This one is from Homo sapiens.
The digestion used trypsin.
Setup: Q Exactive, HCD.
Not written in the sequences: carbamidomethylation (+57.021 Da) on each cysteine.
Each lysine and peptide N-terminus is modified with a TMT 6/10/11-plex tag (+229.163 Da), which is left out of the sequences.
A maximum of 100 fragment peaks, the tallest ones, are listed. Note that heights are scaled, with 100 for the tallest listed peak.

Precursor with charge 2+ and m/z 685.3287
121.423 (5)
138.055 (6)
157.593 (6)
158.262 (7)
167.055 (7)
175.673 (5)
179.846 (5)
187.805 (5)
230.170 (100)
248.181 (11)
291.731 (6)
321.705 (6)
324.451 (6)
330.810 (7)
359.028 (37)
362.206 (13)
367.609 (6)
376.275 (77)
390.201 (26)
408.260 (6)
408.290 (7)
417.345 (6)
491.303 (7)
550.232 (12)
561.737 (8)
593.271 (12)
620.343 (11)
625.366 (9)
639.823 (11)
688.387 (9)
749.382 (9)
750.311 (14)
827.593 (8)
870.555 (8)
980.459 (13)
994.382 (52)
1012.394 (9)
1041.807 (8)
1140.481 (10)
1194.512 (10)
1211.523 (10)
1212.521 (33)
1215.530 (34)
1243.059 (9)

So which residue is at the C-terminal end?
Lysine, i.e. K.

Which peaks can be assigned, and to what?
* 230.170 = tag ion
* 362.206 = a1
* 376.275 = y1
* 390.201 = b1
* 491.303 = y2
* 550.232 = b2
* 593.271 = a3
* 620.343 = y3
* 749.382 = y4
* 750.311 = b4
* 980.459 = y6
* 994.382 = b6

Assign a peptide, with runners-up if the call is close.
CCAEEDK, probability 0.99

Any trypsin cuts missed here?
Zero.